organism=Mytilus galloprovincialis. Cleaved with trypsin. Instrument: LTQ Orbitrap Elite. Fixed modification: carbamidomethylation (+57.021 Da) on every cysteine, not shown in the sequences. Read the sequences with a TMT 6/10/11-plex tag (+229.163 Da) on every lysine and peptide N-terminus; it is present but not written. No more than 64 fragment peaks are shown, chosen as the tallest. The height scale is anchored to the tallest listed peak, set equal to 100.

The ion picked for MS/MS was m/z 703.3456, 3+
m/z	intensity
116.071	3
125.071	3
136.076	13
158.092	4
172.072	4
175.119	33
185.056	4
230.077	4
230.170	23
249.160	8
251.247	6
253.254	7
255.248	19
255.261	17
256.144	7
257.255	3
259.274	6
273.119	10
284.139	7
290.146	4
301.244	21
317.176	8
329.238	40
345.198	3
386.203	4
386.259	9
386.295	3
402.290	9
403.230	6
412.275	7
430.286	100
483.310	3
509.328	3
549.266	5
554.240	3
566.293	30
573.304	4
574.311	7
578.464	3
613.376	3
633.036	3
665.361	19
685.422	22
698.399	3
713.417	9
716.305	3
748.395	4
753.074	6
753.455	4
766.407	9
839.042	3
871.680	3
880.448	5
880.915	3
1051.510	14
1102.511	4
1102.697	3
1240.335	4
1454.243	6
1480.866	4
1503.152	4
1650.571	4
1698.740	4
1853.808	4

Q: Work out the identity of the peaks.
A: 175.119 = y(1), 290.146 = y(2), 403.230 = y(3), 566.293 = y(4), 665.361 = y(5), 766.407 = y(6), 880.448 = y(7), 1051.510 = y(10), 329.238 = b(1), 430.286 = b(2), 713.417 = b(4), 158.092 = y(1)-NH3, 273.119 = y(2)-NH3, 386.203 = y(3)-NH3, 549.266 = y(4)-NH3, 748.395 = y(6)-H2O, 412.275 = b(2)-H2O, 509.328 = b(3)-H2O, 301.244 = a(1), 402.290 = a(2), 685.422 = a(4), 172.072 = internal GN, 230.077 = internal ND, 256.144 = internal PW-CO, 284.139 = internal PW, 136.076 = Imm-Y, 230.170 = intact tag

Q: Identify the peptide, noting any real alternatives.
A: VTPWNDDGGGNTVYLDR (0.99)

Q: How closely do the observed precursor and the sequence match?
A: From the calculated m/z, 703.3464, an error of -1.1 ppm follows.

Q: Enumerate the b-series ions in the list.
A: b1, b2 and b4.

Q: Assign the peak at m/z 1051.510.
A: You are looking at y(10) at m/z 1051.510, which corresponds to the last 10 residues (GGGNTVYLDR), charge 1+.